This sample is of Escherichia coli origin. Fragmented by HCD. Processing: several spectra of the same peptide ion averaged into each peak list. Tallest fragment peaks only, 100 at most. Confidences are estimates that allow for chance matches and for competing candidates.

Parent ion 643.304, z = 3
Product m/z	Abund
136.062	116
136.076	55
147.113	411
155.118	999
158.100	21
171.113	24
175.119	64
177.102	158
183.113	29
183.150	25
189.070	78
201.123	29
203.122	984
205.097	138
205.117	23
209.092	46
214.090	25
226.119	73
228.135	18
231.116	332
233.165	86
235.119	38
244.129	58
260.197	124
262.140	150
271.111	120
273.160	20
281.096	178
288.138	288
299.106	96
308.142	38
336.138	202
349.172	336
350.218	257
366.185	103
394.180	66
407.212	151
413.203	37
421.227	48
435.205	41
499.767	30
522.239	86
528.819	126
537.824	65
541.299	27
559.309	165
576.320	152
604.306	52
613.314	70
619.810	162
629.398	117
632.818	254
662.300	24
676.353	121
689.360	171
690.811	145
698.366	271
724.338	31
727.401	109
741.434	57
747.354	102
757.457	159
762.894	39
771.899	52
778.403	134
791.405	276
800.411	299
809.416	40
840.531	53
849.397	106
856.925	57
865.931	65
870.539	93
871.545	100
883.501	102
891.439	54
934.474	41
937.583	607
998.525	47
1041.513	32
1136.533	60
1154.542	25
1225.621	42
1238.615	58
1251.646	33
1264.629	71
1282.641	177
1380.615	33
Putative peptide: VMGFIGGTS[+79.9663]DRPAPISDK
Match confidence: tentative
Alternative assignments: VMGFIGGT[+79.9663]SDRPAPISDK - tentative
Organism: Escherichia coli
Ions assigned, taking the likeliest candidate: a(2)+ = 203.122, y(1)+ = 147.113, y(3)+ = 349.172, b(2)+ = 231.116, y(16)-H3PO4++ = 800.411, b(3)+ = 288.138, y(14)-H3PO4++ = 698.366, MGF internal = 336.138, y(13)-H3PO4+ = 1282.641, y(5)+ = 559.309, a(4)+ = 407.212, y(2)+ = 262.140, y(13)++ = 690.811, y(7)+ = 727.401, y(16)++ = 849.397, y(8)+ = 883.501, y(14)++ = 747.354, y(6)-NH3+ = 613.314, y(17)-H3PO4++ = 865.931, y(2)-H2O+ = 244.129, y(15)-H3PO4++ = 771.899, y(9)+ = 998.525, y(12)-H3PO4+ = 1225.621, b(4)+ = 435.205, PISD internal = 413.203, y(13)+ = 1380.615, y(9)++ = 499.767, y(5)-H2O+ = 541.299, y(12)++ = 662.300, IGG internal = 228.135